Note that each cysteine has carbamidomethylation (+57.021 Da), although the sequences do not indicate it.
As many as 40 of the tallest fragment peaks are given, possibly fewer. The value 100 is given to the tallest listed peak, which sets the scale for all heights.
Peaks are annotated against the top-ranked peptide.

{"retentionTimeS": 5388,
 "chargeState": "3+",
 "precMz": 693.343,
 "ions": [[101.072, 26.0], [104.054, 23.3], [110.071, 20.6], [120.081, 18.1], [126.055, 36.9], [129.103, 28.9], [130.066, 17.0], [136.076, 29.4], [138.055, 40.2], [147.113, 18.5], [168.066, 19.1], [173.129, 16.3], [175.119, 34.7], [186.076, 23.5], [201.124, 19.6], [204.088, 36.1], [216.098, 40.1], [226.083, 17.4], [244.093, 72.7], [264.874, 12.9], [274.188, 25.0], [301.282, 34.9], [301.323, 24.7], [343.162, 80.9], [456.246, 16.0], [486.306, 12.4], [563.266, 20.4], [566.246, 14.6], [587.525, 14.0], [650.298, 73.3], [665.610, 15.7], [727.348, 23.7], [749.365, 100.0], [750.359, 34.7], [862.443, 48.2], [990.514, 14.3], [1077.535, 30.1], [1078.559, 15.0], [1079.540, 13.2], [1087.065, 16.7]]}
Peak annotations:
175.119: y1
274.188: y2
563.266: y4
650.298: y5
749.365: y6
862.443: y7
990.514: y8
1077.535: y9
244.093: b2
343.162: b3
456.246: b4
226.083: b2-18
216.098: a2
173.129: int(IS-28)
201.124: int(IS)
101.072: Q immonium
104.054: M immonium
Peptide: NEVISAQQMSQIVSCEVR - secure, 99%
Explained intensity: 56%
Cleavages seen: 11 of 17
Protein match: Cysteine-rich secretory protein LCCL domain-containing 1 (CRISPLD1, Q9H336)
Position in protein: 281-298
Taxon: Homo sapiens
Observed mass: 2077.007 Da

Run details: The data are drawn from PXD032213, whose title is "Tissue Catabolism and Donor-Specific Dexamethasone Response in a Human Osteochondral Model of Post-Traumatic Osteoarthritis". Sample: Homo sapiens. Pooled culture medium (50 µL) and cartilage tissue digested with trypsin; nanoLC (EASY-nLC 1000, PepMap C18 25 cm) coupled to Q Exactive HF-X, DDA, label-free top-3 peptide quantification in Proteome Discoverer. Sample conditions: material: articular cartilage; clinical group: normal (Collins grade 0-1); treatment: no treatment; time: 21 days culture; medium: low-glucose phenol red-free DMEM. The digesting enzyme was trypsin. Precursors were fragmented using HCD; instrument: Q Exactive HF-X.